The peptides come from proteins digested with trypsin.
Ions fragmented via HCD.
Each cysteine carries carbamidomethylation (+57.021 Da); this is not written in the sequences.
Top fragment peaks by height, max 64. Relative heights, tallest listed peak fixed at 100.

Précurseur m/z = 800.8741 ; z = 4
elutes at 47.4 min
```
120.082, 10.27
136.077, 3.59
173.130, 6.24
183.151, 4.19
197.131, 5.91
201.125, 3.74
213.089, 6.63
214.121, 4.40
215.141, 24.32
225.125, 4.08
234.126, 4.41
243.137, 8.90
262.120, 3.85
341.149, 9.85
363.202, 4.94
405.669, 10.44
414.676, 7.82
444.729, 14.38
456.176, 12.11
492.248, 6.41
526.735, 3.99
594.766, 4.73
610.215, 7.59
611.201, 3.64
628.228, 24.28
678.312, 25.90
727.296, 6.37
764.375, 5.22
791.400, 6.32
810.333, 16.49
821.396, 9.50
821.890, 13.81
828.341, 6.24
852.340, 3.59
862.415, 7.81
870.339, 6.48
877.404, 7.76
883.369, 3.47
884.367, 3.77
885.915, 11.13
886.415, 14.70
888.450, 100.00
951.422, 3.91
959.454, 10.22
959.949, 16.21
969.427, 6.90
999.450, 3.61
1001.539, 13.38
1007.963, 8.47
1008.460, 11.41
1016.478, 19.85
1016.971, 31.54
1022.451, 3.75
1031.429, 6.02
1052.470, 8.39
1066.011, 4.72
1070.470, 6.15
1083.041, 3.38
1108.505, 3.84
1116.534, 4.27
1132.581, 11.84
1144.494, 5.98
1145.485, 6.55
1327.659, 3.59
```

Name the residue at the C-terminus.
The residue is arginine (R).

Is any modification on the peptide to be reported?
Modifications to report: none.

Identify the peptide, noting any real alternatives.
{"ELPDQDGDVTVNFENSNGHMIPIGEESTR": "firm"}

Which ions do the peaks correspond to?
y(3) +STR: 363.202
y(4) +E: 492.248
y(6) +GE: 678.312
y(7) +I: 791.400
y(8) +P: 888.450
y(8)^2+: 444.729
y(9) +I: 1001.539
y(10) +M: 1132.581
y(14)^2+: 764.375
y(15)^2+ +N: 821.396
y(16)^2+ +E: 885.915
y(17)^2+ +F: 959.454
y(18)^2+ +N: 1016.478
y(19)^2+ +V: 1066.011
y(20)^2+ +T: 1116.534
b(2) +EL: 243.137
b(9): 969.427
b(10) +T: 1070.470
y(16)-17^2+: 877.404
y(18)-17^2+: 1007.963
b(2)-18: 225.125
b(8)-18: 852.340
b(9)-18: 951.422
b(10)-18: 1052.470
a(2): 215.141
internal-VT-28: 173.130
internal-VT: 201.125
internal-PD: 213.089
internal-VN: 214.121
internal-NF-28: 234.126
internal-NF: 262.120
internal-PDQ: 341.149
internal-PDQD: 456.176
internal-PDQDGD: 628.228
immonium F: 120.082
y(16)^2+ iso1: 886.415
y(17)^2+ iso1: 959.949
y(18)-17^2+ iso1: 1008.460
y(18)^2+ iso1: 1016.971

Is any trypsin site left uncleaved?
None.

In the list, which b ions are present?
b2, b9 and b10.

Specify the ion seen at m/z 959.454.
The signal at m/z 959.454 corresponds to y(17)^2+, namely the last 17 residues (FENSNGHMIPIGEESTR), charge 2+.

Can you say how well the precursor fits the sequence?
The m/z should be 800.8664 in theory, so the error is +9.6 ppm.